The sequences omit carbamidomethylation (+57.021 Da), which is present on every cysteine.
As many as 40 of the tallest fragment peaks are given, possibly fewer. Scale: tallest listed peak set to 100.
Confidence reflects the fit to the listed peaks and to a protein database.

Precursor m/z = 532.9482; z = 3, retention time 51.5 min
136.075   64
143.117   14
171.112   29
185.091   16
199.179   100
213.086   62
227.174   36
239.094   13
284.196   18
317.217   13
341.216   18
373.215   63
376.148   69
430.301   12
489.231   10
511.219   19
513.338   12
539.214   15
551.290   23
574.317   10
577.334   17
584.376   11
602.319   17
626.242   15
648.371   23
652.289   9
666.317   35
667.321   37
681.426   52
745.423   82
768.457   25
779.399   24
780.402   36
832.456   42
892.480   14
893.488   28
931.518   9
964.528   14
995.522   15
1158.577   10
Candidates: {"ILPDYYSPAM[+15.9949]LGLK": "99%"}
Molecular formula: C75H117N15O21S | Precursor mass error: -2.6 ppm | Bond coverage: 9 of 13 | From protein: Growth hormone-regulated TBC protein 1 (GRTP1, Q5TC63) | Taxon: Homo sapiens | Order not fixed by the main ion series: P3-D4, G12-K14
Assigned peaks: {"199.179": "a2", "745.423": "y7", "376.148": "PDY internal", "136.075": "imm Y", "373.215": "y7^2", "213.086": "PD internal", "681.426": "y7-CH4SO", "832.456": "y8", "227.174": "b2", "171.112": "LG internal", "768.457": "y8-CH4SO", "648.371": "y6", "511.219": "YYSP internal", "284.196": "LGL internal", "341.216": "y7-CH4SO^2", "602.319": "b5", "577.334": "y5", "185.091": "SP internal", "626.242": "PDYYS internal", "995.522": "y9", "539.214": "PDYY internal", "143.117": "LG-CO internal", "317.217": "y3", "513.338": "y5-CH4SO", "430.301": "y4", "584.376": "y6-CH4SO", "574.317": "a5", "489.231": "LPDY internal", "1158.577": "y10", "931.518": "y9-CH4SO"}

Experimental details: The sample under study is from Homo sapiens. Protein digestion was performed with trypsin. The technique used to fragment the peptides was HCD.